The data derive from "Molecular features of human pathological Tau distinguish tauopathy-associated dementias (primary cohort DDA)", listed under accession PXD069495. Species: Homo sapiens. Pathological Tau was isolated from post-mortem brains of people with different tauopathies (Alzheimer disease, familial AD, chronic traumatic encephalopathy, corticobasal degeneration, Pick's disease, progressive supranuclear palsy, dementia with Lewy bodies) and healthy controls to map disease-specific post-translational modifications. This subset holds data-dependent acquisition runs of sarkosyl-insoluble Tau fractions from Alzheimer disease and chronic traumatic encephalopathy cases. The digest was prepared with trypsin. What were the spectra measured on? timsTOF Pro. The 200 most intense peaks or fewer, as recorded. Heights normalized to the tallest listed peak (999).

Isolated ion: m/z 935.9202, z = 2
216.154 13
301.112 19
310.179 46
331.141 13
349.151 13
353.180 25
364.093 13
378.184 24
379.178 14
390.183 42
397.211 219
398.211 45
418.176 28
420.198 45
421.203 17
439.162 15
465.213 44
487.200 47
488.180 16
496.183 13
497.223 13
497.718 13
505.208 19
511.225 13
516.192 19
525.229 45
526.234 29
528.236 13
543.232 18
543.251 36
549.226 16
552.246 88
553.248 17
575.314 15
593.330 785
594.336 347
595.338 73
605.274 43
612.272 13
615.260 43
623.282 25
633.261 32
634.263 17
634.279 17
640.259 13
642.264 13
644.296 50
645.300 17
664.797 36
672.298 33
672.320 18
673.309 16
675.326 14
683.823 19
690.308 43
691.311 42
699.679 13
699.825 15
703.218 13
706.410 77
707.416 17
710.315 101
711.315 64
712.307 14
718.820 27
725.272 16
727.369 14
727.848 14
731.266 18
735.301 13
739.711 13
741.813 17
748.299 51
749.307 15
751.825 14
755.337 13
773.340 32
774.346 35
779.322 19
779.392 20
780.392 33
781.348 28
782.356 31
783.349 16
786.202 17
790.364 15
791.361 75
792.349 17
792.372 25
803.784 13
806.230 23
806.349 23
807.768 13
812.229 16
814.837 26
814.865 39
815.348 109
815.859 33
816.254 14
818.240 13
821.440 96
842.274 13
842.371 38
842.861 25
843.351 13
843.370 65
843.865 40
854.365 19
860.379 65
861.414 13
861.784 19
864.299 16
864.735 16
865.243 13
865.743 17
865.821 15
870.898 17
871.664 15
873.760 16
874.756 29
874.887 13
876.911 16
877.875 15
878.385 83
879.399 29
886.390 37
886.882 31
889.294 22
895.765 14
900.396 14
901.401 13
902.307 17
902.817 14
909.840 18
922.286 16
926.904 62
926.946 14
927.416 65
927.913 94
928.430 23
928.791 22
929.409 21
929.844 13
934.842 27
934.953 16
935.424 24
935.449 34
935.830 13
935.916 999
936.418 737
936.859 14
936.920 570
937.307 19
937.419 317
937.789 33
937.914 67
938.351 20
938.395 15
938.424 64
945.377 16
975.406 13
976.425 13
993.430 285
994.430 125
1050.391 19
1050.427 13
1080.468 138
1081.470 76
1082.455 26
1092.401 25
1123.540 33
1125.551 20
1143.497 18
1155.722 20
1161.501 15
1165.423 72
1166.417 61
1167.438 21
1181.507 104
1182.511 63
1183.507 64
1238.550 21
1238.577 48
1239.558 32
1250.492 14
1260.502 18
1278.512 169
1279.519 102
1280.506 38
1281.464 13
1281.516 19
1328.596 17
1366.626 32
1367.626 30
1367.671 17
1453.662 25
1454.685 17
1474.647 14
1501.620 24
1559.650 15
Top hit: VSGC(+71.04)SQDC(+71.04)QDLPVSYK
Confidence in the match: firm
Competing matches: none close
Chemical formula: C77H123N21O29S2
Intensity explained: 55%
Source protein: Low-density lipoprotein receptor-related protein 1B (LRP1B, Q9NZR2)
Observed mass: 1869.826 Da
Order not shown by the fragments: G3-C4, C8-Q9, P12-V13, Y15-K16
Fragment matches: 310.179 [y2], 390.183 [a4], 397.211 [y3], 398.211 [y3 M+1], 418.176 [b4], 487.200 [b5-H2O], 505.208 [b5], 575.314 [y5-H2O], 593.330 [y5], 594.336 [y5 M+1], 595.338 [y5 M+2], 605.274 [a6], 615.260 [b6-H2O], 633.261 [b6], 634.263 [b6 M+1], 683.823 [y11^2], 706.410 [y6], 707.416 [y6 M+1], 718.820 [y12-NH3^2], 731.266 [b7-NH3], 748.299 [b7], 749.307 [b7 M+1], 821.440 [y7], 842.861 [y14^2], 877.875 [y15-NH3^2], 886.390 [y15^2], 926.904 [prec-H2O^2], 935.916 [prec^2], 936.418 [prec^2 M+1], 936.920 [prec^2 M+2], 937.419 [prec^2 M+3], 1050.391 [b9], 1123.540 [y9], 1165.423 [b10], 1166.417 [b10 M+1], 1238.577 [y10], 1260.502 [b11-H2O], 1278.512 [b11], 1279.519 [b11 M+1], 1366.626 [y11], 1367.626 [y11 M+1], 1453.662 [y12], 1474.647 [b13]